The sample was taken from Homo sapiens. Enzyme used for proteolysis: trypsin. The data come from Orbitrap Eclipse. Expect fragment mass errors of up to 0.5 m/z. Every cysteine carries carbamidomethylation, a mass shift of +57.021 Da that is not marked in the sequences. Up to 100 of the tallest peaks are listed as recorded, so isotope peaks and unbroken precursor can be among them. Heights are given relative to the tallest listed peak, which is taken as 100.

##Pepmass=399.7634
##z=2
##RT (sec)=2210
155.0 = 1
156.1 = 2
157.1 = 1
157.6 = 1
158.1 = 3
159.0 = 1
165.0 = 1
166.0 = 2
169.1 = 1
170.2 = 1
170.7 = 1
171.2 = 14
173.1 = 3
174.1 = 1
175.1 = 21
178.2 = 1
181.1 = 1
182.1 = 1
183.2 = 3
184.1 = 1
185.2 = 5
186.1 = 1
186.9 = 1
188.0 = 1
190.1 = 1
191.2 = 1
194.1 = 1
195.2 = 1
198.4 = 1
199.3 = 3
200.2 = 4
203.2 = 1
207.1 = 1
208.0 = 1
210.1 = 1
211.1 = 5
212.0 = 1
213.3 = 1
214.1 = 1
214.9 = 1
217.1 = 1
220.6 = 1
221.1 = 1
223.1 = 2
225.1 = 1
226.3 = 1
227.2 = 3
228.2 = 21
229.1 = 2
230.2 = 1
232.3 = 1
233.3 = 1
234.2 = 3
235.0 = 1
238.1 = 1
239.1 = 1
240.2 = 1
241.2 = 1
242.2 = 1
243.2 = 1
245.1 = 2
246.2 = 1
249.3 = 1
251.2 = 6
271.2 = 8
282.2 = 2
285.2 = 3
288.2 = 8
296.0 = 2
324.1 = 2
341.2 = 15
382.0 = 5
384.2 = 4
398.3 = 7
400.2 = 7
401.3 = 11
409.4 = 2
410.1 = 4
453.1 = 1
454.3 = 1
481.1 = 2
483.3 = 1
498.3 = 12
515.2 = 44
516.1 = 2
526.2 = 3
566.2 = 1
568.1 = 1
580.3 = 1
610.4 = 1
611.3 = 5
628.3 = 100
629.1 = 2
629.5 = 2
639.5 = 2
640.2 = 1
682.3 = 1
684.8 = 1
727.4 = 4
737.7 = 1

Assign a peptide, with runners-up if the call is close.
AVLNLLR
Confidence: confident
Other candidates: -

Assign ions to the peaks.
158.1 = y1-NH3+ | 171.2 = b2+ | 175.1 = y1+ | 271.2 = y2-NH3+ | 288.2 = y2+ | 384.2 = y3-NH3+ | 498.3 = y4-NH3+ | 515.2 = y4+ | 516.1 = y4+ isotope | 611.3 = y5-NH3+ | 628.3 = y5+ | 727.4 = y6+